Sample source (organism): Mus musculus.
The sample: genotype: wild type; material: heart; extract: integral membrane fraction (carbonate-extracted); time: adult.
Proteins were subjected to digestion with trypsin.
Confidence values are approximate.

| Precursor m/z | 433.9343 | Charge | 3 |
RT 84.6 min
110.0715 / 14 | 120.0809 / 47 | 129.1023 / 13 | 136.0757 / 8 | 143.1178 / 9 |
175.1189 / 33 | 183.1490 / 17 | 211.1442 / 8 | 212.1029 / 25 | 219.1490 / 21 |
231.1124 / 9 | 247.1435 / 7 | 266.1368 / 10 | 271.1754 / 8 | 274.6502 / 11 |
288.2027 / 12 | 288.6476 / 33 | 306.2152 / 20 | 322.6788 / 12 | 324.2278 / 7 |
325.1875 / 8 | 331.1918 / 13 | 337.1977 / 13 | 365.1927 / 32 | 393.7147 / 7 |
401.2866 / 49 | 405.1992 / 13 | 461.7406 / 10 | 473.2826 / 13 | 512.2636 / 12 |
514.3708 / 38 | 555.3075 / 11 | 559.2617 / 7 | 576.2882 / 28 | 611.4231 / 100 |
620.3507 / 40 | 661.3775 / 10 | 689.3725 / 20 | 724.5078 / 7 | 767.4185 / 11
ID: (fo)-KAHPNLPILIR
Certainty: 40%
Competing matches: K(fo)AHPNLPILIR, 25%
The doubt is over which residue is modified.
Annotated peaks (best match):
175.1189	y1
288.2027	y2
401.2866	y3
514.3708	y4
611.4231	y5
306.2152	y5^2
724.5078	y6
365.1927	b3
576.2882	b5
288.6476	b5^2
689.3725	b6
393.7147	b7^2
271.1754	y2-17
559.2617	b5-17
129.1023	a1
337.1977	a3
661.3775	a6
183.1490	LP-28 internal
211.1442	LP internal
212.1029	PN internal
324.2278	LPI internal
325.1875	PNL internal
110.0715	imm. H